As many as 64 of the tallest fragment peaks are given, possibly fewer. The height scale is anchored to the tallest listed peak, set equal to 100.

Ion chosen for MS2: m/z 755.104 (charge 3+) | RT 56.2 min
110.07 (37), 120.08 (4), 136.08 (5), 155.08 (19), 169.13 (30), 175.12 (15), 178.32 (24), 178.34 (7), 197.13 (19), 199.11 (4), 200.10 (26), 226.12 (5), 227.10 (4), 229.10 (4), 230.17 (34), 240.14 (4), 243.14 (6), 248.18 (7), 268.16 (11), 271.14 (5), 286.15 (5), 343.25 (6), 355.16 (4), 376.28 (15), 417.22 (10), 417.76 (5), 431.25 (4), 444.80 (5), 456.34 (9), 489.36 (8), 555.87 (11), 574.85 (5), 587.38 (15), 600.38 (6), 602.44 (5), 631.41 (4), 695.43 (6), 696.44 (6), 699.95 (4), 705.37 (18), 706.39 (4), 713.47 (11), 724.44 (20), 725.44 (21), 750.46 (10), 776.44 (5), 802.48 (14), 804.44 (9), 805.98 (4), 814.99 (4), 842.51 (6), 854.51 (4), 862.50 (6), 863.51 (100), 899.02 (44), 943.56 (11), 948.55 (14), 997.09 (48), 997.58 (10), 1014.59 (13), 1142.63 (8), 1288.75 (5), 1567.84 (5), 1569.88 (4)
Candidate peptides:
1. AGAAPVAPEK[TMT6plex]QATELALLQR, 99%
Mods: a TMT 6/10/11-plex tag on K10; Theoretical neutral mass: 2262.2899 Da; Intensity explained: 56%; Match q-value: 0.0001; Source protein: Rho guanine nucleotide exchange factor 2 (ARHGEF2, Q92974); Taxon: Homo sapiens; Order not shown by the fragments: A1-A3, K10-Q11, A16-Q19
Peak labels: 863.51 = y13++, 997.09 = y16++, 899.02 = y14++, 230.17 = intact tag, 169.13 = internal-PV-CO, 200.10 = b3+, 197.13 = internal-PV, 175.12 = y1+, 948.55 = y15++, 1014.59 = y9+, 268.16 = internal-APV, 943.56 = y8+, 713.47 = y6+, 750.46 = y11++, 997.58 = y9-NH3+, 243.14 = a4+, 600.38 = y5+, 842.51 = y7+, 696.44 = y6-NH3+, 286.15 = y2-NH3+, 271.14 = b4+, 199.11 = internal-PE-CO, 805.98 = y12-H2O++, 227.10 = internal-PE, 814.99 = y12++

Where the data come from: Origin (species): Homo sapiens. The sample: material: cultured cells. Proteolysis was carried out with trypsin. Precursors were fragmented using HCD; instrument: Orbitrap Fusion Lumos.